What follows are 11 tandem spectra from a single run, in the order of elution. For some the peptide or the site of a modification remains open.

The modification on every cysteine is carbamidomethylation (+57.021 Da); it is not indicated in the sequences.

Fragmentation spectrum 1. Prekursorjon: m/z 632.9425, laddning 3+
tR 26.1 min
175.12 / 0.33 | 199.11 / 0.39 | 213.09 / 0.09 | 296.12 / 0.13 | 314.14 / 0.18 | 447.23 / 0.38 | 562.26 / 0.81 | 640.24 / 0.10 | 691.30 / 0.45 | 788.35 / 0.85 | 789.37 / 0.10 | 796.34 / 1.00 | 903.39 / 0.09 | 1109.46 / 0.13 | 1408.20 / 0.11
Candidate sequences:
1. GVSHGGWDPTDPEN(deam)GNTR, high, 90%
Explained intensity: 94%
Stretches of unproven order: G1-D8, P9-T10, G15-T17
Fragment assignments: b8 (796.34), y7 (788.35), y5 (562.26), y6 (691.30), internal PT (199.11), y4 (447.23), y1 (175.12), internal DPT (314.14), b11 (1109.46), internal DPT-H2O (296.12), y8 (903.39), internal DP (213.09)

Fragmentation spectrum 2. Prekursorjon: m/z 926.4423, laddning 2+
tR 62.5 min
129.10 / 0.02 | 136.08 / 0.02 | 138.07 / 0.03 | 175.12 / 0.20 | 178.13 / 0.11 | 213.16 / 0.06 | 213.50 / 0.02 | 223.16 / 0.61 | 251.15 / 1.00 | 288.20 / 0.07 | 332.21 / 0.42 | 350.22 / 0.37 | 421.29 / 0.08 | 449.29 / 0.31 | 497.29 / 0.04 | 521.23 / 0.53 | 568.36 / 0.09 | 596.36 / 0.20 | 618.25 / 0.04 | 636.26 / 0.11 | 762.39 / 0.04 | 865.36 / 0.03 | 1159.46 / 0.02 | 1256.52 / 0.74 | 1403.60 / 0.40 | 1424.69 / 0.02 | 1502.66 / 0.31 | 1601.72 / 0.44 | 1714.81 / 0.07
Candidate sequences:
1. HLVVFPMYTQN(deam)GSSDR, very high, 99%
Explained intensity: 94%
Stretches of unproven order: M7-Y8, T9-Q10, G12-D15
Fragment assignments: b2 (251.15), y11 (1256.52), a2 (223.16), y5 (521.23), y14 (1601.72), b3-H2O (332.21), y12 (1403.60), b3 (350.22), y13 (1502.66), b4 (449.29), b5 (596.36), y1 (175.12), y6 (636.26), a5 (568.36), a4 (421.29), y15 (1714.81), internal LV (213.16), y6-H2O (618.25), y8 (865.36), y10 (1159.46), immonium Y (136.08)

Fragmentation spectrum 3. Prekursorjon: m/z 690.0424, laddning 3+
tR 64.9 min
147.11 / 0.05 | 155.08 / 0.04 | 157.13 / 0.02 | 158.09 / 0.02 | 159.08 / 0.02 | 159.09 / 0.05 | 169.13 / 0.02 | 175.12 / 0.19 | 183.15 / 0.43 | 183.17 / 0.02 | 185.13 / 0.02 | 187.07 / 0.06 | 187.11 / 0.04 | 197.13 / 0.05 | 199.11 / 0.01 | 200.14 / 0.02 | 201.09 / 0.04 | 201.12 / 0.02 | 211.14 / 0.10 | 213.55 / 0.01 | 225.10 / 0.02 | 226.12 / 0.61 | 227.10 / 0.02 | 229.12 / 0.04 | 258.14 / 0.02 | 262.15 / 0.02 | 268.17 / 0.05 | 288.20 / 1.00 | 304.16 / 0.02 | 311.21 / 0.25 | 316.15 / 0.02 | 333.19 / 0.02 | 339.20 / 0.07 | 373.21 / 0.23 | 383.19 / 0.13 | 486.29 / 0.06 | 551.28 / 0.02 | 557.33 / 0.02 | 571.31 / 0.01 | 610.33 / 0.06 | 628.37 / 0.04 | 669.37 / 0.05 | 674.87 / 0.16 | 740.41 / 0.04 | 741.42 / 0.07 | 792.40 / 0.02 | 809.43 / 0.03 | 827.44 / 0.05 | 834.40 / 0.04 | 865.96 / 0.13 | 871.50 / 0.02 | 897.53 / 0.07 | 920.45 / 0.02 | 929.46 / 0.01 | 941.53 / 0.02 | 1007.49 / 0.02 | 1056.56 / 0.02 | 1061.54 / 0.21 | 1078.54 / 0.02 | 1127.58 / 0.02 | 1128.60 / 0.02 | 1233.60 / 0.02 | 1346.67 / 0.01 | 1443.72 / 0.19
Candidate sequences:
1. VRGAVADASLDAAELAALPEK selected as M+1, high, 90%
Explained intensity: 13%
Stretches of unproven order: V1-D7, D11-A12, A13-L15, P19-E20
Fragment assignments: y3 (373.21), y4 (486.29), y1 (147.11), b7 (669.37), b9 (827.44), y6 (628.37), b8 (740.41), y3++ (187.11), b9-H2O (809.43), y11 (1127.58), y2-H2O (258.14), y5 (557.33), y9 (941.53)

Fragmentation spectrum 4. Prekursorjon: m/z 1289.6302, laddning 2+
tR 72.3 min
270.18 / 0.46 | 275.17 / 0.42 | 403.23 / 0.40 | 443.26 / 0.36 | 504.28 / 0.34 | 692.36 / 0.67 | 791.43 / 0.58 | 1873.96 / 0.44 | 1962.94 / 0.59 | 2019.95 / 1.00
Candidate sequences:
1. VGLAFAGPVEDDKDWADVSTTGAQK selected as M+1, high, 90%
Explained intensity: 55%
Stretches of unproven order: V1-L3, A4-D17, S19-T20, G22-A23, Q24-K25
Fragment assignments: y7 (692.36), y8 (791.43), b3 (270.18), y2 (275.17), y4 (403.23), y5 (504.28)

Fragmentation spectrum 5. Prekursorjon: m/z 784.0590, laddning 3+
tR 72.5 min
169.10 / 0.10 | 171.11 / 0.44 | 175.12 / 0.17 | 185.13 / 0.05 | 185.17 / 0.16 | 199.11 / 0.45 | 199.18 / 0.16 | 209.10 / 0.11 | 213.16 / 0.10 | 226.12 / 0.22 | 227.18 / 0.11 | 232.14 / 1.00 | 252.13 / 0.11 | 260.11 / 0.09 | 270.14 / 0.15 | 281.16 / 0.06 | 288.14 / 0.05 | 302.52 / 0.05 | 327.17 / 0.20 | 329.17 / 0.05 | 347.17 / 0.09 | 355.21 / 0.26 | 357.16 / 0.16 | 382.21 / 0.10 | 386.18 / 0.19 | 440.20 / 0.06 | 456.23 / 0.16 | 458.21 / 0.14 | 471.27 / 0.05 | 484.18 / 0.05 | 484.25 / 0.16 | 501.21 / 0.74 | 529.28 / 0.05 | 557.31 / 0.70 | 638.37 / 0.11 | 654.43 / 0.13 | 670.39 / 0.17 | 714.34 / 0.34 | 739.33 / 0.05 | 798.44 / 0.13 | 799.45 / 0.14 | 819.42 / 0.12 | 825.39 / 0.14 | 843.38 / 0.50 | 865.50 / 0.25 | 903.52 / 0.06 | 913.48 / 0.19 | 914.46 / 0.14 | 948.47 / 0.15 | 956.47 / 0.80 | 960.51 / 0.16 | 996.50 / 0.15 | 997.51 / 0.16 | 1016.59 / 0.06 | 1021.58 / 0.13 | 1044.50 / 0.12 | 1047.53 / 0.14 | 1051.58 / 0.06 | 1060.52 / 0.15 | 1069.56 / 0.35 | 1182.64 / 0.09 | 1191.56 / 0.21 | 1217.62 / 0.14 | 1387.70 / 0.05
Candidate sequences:
1. TPAGMVLATGDFKM(ox)DQLPLDGR selected as M+1, very high, 98%
Explained intensity: 41%
Stretches of unproven order: T1-P2, V6-K13, P18-L19
Fragment assignments: y2 (232.14), y5 (557.31), b2 (199.11), a2 (171.11), internal PAG (226.12), b4 (327.17), y8 (913.48), y6 (670.39), y1 (175.12), internal PAGMV (456.23), internal PAGM (357.16), b3 (270.14), y9 (1060.52), b5 (458.21), y7 13C (799.45), y7 (798.44), b3-H2O (252.13), internal AGM (260.11), y3 (347.17), b5-H2O (440.20), internal GMV (288.14)

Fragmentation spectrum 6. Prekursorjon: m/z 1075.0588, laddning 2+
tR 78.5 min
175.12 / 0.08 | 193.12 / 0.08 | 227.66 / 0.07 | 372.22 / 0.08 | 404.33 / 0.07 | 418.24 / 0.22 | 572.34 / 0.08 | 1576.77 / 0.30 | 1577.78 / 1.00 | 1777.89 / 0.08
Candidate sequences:
1. GSKVSIPGWISFEQVDTAAR selected as M+1, low, 55%
Fragment assignments: y14 13C (1577.78), y14 (1576.77), y4 (418.24), y1 (175.12), b6 (572.34), b4 (372.22)

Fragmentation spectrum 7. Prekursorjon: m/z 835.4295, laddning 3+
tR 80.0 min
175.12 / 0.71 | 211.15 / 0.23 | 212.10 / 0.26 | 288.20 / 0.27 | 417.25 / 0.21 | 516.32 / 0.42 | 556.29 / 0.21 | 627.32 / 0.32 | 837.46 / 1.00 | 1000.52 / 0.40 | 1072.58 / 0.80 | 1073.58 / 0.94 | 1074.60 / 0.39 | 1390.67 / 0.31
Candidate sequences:
1. GRINDAPLYIDDSPNMTLVEIR selected as M+2, high, 85%
Explained intensity: 89%
Stretches of unproven order: G1-D5, P7-L8, I10-S13, P14-L18
Fragment assignments: b8 (837.46), y9 13C (1073.58), y9 (1072.58), y1 (175.12), y4 (516.32), b9 (1000.52), b6 (627.32), y2 (288.20), internal PN (212.10), internal PL (211.15), b5 (556.29), y3 (417.25)

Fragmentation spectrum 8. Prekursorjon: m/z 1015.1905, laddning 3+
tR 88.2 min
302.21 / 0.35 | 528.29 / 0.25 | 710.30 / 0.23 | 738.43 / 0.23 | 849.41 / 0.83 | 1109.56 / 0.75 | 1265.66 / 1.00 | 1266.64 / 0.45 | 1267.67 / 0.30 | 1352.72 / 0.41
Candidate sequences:
1. RASNVPLVVEATDWTHGVFLGSNISSER selected as M+2, low, 60%
Fragment assignments: y12 (1265.66), y8 (849.41), y10 (1109.56), b13 (1352.72), b5 (528.29), b7 (738.43)

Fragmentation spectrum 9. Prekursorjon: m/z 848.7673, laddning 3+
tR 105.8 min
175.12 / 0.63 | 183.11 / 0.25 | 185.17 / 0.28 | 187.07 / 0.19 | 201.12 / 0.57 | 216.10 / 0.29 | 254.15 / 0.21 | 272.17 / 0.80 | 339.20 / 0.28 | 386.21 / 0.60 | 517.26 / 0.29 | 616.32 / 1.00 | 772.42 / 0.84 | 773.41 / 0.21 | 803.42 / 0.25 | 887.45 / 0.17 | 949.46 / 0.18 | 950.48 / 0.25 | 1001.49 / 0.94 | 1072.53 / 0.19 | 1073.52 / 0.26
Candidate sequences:
1. VTATPLQMAMVSAGLANDGVVMNPR selected as M+1, high, 90%
Explained intensity: 81%
Stretches of unproven order: V1-T2, A3-L15, G19-V20
Fragment assignments: y5 (616.32), y9 (1001.49), y7 (772.42), y2 (272.17), y1 (175.12), y3 (386.21), b2 (201.12), internal SAG (216.10), y4 (517.26), internal PLQ (339.20), b2-H2O (183.11), b3-H2O (254.15), y10 (1072.53), y8 (887.45)

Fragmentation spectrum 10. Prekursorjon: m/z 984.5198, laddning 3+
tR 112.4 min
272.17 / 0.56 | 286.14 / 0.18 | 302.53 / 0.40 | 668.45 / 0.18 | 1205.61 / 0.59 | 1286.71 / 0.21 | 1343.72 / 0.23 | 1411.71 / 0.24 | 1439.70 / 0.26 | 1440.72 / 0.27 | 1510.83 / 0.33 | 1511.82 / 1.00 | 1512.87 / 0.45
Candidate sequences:
1. RLTISATEFADYAPAGPDEYLGLLLPR selected as M+2, low, 60%
Fragment assignments: y14 13C (1511.82), b11 (1205.61), y2 (272.17), y14 (1510.83), b13 (1439.70), y6 (668.45)

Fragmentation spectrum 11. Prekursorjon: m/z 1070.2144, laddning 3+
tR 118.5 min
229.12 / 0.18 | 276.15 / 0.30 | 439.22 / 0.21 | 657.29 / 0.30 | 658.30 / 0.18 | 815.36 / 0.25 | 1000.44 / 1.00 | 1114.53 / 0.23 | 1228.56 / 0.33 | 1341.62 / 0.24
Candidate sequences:
1. EVAPLIKESLDAIGIDTTLDIGQSASMYEK selected as M+1, high, 90%
Explained intensity: 87%
Stretches of unproven order: E1-V2, A3-T18, D20-I21, G22-Q23, S24-A25, S26-M27, E29-K30
Fragment assignments: y9 (1000.44), y11 (1228.56), y2 (276.15), y5 (657.29), y7 (815.36), y12 (1341.62), y3 (439.22), b2 (229.12)

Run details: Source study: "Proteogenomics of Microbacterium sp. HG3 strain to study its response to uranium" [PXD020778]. The sample was prepared from Microbacterium sp. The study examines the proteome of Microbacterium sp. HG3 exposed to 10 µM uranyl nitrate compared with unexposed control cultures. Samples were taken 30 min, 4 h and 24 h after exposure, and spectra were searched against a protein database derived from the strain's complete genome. Sample details: strain: HG3. The proteins had been digested by trypsin. Data were collected on Q Exactive HF.